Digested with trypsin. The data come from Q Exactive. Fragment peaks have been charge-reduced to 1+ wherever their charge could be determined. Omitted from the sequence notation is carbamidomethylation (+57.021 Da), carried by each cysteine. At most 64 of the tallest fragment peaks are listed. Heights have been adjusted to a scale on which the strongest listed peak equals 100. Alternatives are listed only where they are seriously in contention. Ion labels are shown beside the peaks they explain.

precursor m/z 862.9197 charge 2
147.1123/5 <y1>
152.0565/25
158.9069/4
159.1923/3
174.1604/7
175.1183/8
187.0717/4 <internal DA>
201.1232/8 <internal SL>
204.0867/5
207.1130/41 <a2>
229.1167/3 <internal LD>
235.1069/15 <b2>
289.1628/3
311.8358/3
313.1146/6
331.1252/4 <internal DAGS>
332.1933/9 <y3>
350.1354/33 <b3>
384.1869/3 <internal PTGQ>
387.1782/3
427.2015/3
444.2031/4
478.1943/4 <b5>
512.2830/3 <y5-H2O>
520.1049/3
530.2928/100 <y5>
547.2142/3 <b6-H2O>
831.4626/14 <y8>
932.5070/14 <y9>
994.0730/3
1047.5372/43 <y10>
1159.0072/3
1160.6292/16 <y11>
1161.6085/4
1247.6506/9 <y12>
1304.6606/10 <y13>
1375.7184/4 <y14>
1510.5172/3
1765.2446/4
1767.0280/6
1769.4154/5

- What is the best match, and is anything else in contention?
  SFDAGSLDTSTLPTGQK (confident, 99%)

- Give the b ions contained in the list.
  b2, b3 and b5.

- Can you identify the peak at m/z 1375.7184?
  The peak at m/z 1375.7184 is assigned to y14, which represents the last 14 residues (AGSLDTSTLPTGQK), charge 1+.

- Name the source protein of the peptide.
  Ryanodine receptor (unc-68, A0A2C9C3E8), residues 1464 to 1480; number of other genes with the same peptide: 1.

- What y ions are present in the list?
  y1, y3, y5, y8, y9, y10, y11, y12, y13 and y14.